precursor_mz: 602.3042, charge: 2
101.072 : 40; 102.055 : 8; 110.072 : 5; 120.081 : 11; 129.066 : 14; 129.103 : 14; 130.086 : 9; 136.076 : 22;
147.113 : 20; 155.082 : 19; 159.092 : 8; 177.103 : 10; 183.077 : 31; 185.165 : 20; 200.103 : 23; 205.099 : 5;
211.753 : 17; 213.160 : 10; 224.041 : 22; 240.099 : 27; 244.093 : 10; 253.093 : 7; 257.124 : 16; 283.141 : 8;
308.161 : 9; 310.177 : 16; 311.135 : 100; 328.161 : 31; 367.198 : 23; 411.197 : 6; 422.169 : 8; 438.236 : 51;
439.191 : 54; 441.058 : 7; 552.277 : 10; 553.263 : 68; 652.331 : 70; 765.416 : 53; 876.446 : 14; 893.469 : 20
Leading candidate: [Gln->pyro-Glu]-QAQQLVDAGYK
How sure: 99%
Other possibilities: none
PTMs: cyclisation to pyroglutamate on the N-terminus; Theoretical neutral mass: 1202.5932 Da; Intensity explained: 85%; Cleavages seen: 9 of 10; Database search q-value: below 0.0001; Species: Bacillus subtilis; Stretches of unproven order: Q1-A2
Fragment matches: imm Q = 101.072 | int(AG) = 129.066 | y1-H2O = 129.103 | y1-NH3 = 130.086 | imm Y = 136.076 | y1 = 147.113 | a2 = 155.082 | b2 = 183.077 | int(LV-CO) = 185.165 | int(AQ) = 200.103 | int(LV) = 213.160 | int(DAG) = 244.093 | int(QQ) = 257.124 | a3 = 283.141 | y2 = 310.177 | b3 = 311.135 | int(AQQ) = 328.161 | y3 = 367.198 | a4 = 411.197 | b4-NH3 = 422.169 | y4 = 438.236 | b4 = 439.191 | b5 = 552.277 | y5 = 553.263 | y6 = 652.331 | y7 = 765.416 | y8-NH3 = 876.446 | y8 = 893.469

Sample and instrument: This one is from Bacillus subtilis subsp. subtilis str. 168. Conditions of this sample: strain: 168. The digest was prepared with trypsin. Acquisition was done on Q Exactive.